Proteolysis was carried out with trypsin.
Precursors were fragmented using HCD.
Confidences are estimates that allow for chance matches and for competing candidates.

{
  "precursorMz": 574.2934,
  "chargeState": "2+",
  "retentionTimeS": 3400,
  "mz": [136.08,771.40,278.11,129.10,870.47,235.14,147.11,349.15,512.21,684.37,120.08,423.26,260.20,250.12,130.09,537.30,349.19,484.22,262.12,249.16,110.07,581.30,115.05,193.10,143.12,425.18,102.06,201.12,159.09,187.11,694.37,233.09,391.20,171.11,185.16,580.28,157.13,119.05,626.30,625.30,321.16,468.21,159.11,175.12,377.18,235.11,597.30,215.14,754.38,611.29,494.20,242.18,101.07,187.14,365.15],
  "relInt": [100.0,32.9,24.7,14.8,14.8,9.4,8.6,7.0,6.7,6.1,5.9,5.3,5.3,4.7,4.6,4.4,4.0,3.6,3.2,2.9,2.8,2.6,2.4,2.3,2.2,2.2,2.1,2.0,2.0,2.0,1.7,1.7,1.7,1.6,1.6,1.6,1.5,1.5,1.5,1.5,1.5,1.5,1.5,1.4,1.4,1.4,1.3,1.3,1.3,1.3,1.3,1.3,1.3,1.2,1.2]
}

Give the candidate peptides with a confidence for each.
1. GGYVSFNYLK, very strong

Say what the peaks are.
147.11 y1+, 260.20 y2+, 423.26 y3+, 537.30 y4+, 684.37 y5+, 771.40 y6+, 870.47 y7+, 115.05 b2+, 278.11 b3+, 377.18 b4+, 611.29 b6+, 129.10 y1-H2O+, 130.09 y1-NH3+, 242.18 y2-H2O+, 754.38 y6-NH3+, 250.12 a3+, 349.19 a4+, 159.11 int VS-CO, 187.11 int VS, 235.11 int SF, 262.12 int FN, 349.15 int SFN, 391.20 int NYL, 425.18 int FNY, 512.21 int SFNY, 120.08 immonium F, 136.08 immonium Y

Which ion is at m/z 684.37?
You are looking at y5+ at m/z 684.37, which corresponds to the last 5 residues (FNYLK), charge 1+.

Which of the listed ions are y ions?
y1, y2, y3, y4, y5, y6 and y7.

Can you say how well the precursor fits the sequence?
With a calculated m/z of 574.2928, the error comes to +1.1 ppm.